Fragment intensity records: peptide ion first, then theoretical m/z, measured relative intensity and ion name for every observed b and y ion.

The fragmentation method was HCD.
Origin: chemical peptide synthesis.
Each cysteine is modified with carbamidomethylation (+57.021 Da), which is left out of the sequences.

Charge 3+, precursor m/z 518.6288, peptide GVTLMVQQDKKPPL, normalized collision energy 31
132.102 125 y1
157.097 240 b2
229.155 294 y2
258.145 143 b3
326.207 573 y3
371.229 71 b4
454.302 48 y4
477.274 88 y8 2+
526.809 310 y9 2+
582.397 58 y5
592.329 999 y10 2+
648.871 406 y11 2+
697.424 41 y6
699.395 786 y12 2+
825.483 68 y7
953.541 36 y8
1052.610 24 y9
1183.650 20 y10

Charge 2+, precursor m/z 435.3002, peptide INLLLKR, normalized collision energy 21
175.119 152 y1
228.134 867 b2
303.214 127 y2
321.737 294 y5 2+
341.218 406 b3
378.758 825 y6 2+
416.298 440 y3
454.302 146 b4
529.382 731 y4
567.386 50 b5
642.466 999 y5
756.509 449 y6

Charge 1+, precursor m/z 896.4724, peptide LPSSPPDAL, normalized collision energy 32
211.144 35 b2
298.176 14 b3
385.208 33 b4
415.219 103 y4
482.261 20 b5
512.271 999 y5
599.304 70 y6
686.336 7 y7
694.341 26 b7
765.378 31 b8
783.388 68 y8

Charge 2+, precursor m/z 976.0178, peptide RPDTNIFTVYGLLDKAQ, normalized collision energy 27
147.076 39 y1
218.114 52 y2
254.161 134 b2
346.208 258 y3
369.188 188 b3
461.235 180 y4
470.236 7 b4
473.243 22 b8 2+
522.777 35 b9 2+
574.320 99 y5
584.279 26 b5
604.309 28 b10 2+
632.820 186 b11 2+
687.404 29 y6
689.362 78 b12 2+
697.363 93 b6
744.425 103 y7
745.904 24 b13 2+
803.417 33 b14 2+
844.431 88 b7
867.465 74 b15 2+
902.983 999 b16 2+
907.488 147 y8
945.479 95 b8
1006.557 41 y9
1044.547 271 b9
1107.604 34 y10
1207.611 175 b10
1254.673 27 y11
1264.632 127 b11
1367.757 9 y12
1377.716 222 b12
1490.800 188 b13
1582.848 62 y14
1605.827 229 b14
1697.875 40 y15
1733.922 21 b15

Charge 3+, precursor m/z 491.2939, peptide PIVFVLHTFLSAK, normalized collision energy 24
147.113 90 y1
211.144 311 b2
305.182 29 y3
310.213 39 b3
402.224 99 y7 2+
403.750 51 b7 2+
457.281 35 b4
508.300 64 y9 2+
556.349 89 b5
565.334 29 y5
581.835 333 y10 2+
631.369 999 y11 2+
666.382 257 y6
669.433 41 b6
687.911 289 y12 2+
803.441 188 y7
916.525 97 y8
1015.594 29 y9

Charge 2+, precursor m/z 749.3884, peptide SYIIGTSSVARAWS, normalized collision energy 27
251.103 837 b2
292.129 113 y2
364.187 852 b3
477.271 144 b4
519.267 143 y4
534.292 115 b5
567.799 116 y11 2+
590.305 245 y5
689.373 109 y6
776.405 149 y7
863.437 381 y8
964.485 258 y9
1021.506 999 y10
1134.590 499 y11
1206.648 145 b12

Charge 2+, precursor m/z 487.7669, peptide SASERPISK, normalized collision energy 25
147.113 344 y1
159.076 561 b2
234.145 494 y2
246.108 66 b3
347.229 21 y3
365.216 14 y6 2+
371.198 16 b7 2+
375.151 37 b4
408.732 604 y7 2+
414.714 30 b8 2+
444.251 304 y8 2+
444.282 163 y4
531.252 204 b5
600.383 222 y5
628.305 16 b6
729.425 138 y6
741.389 474 b7
816.457 999 y7
828.421 437 b8
887.495 30 y8

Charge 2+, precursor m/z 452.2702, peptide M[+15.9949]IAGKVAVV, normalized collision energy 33
118.086 922 y1
217.155 768 y2
261.127 855 b2
288.192 71 y3
332.164 572 b3
344.197 139 b7 2+
387.260 48 y4
389.185 41 b4
515.355 78 y5
517.280 116 b5
572.377 546 y6
616.349 174 b6
643.414 999 y7
687.386 530 b7
756.498 104 y8
786.454 144 b8

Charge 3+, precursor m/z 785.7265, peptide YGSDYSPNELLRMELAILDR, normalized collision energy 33
175.119 230 y1
221.092 348 b2
290.146 10 y2
308.124 88 b3
403.230 21 y3
423.151 177 b4
516.314 26 y4
558.813 39 y9 2+
586.214 25 b5
587.351 34 y5
615.355 39 y10 2+
671.897 76 y11 2+
673.246 21 b6
700.435 64 y6
736.419 48 y12 2+
793.440 47 y13 2+
829.478 19 y7
841.967 999 y14 2+
885.483 872 y15 2+
960.518 35 y8
967.014 551 y16 2+
1024.528 230 y17 2+
1068.044 259 y18 2+
1096.554 383 y19 2+

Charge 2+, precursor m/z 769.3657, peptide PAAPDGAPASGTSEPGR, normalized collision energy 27
169.097 260 b2
175.119 10 y1
240.134 597 b3
329.193 189 y3
337.187 27 b4
452.214 135 b5
458.236 15 y4
479.733 50 y10 2+
509.235 61 b6
543.762 7 y12 2+
545.268 24 y5
580.273 426 b7
646.315 19 y6
649.802 999 y14 2+
677.325 10 b8
685.321 536 y15 2+
703.337 57 y7
720.839 19 y16 2+
748.362 28 b9
790.369 76 y8
835.394 17 b10
861.406 28 y9
958.459 961 y10
993.464 10 b12
1029.496 57 y11
1086.517 175 y12
1201.544 50 y13
1209.538 49 b14
1298.597 478 y14
1369.634 50 y15
1440.671 16 y16